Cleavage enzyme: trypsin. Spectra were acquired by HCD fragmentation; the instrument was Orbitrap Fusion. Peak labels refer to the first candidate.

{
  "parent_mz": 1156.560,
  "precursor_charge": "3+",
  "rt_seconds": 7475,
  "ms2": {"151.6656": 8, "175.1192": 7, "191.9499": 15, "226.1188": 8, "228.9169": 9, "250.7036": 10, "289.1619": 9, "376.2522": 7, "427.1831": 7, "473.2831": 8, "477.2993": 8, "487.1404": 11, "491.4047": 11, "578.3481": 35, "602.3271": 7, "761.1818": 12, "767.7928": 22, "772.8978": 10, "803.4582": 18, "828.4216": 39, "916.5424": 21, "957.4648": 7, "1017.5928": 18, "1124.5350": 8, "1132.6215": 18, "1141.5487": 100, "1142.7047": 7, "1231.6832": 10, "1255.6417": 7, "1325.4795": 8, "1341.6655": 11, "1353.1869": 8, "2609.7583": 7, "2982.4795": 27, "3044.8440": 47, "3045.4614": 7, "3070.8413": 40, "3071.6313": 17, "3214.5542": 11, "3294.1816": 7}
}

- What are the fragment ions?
  y1 (175.1192); int PQ (226.1188); y2 (289.1619); b1 (376.2522); int PEEA (427.1831); y4 (473.2831); b2 (477.2993); b3 (578.3481); y5 (602.3271); b5 (803.4582); y7 (828.4216); b6 (916.5424); y8 (957.4648); b7 (1017.5928); b8 (1132.6215); y10 (1141.5487); b9 (1231.6832); y12 (1341.6655)

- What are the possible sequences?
  [+304.2071]-ATTPQLTDVS[+79.9663]EDLDQQSLPSEPEEALNR, very high

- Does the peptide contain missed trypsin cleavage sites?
  None.

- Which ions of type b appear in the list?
  b1, b2, b3, b5, b6, b7, b8 and b9.

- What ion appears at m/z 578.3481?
  The signal at m/z 578.3481 is annotated b3: the first 3 residues (ATT), charge 1+.